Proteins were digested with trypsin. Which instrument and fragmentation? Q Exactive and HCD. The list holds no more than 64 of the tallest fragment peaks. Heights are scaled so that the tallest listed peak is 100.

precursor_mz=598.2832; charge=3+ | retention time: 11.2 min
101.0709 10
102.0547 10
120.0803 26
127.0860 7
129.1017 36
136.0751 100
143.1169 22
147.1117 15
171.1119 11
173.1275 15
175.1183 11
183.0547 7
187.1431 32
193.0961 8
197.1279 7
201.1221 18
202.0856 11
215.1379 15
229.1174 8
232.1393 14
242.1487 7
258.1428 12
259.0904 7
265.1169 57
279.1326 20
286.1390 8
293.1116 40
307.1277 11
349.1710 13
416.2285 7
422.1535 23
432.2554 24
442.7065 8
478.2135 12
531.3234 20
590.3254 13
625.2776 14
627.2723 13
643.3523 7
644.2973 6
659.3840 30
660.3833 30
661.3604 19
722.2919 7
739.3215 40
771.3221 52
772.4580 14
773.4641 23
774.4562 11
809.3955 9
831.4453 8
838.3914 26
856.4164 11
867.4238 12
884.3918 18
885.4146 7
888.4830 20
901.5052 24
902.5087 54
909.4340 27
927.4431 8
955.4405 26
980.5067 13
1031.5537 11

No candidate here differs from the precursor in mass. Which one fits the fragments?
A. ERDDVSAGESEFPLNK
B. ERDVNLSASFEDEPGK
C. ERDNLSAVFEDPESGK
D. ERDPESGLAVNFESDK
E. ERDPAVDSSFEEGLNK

Option: D; peptide: ERDPESGLAVNFESDK. Counting the matched b and y ions gives 1 for A, 1 for B, 1 for C, 11 for D and 1 for E.

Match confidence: very strong
Peak labels: 147.1117 is y1, 349.1710 is y3, 478.2135 is y4, 625.2776 is y5, 739.3215 is y6, 838.3914 is y7, 909.4340 is y8, 627.2723 is b5, 771.3221 is b7, 442.7065 is b8²⁺, 955.4405 is b9, 129.1017 is y1-H2O, 722.2919 is y6-NH3, 102.0547 is a1, 927.4431 is a9, 242.1487 is internal-GLA, 258.1428 is internal-SGL, 120.0803 is immonium F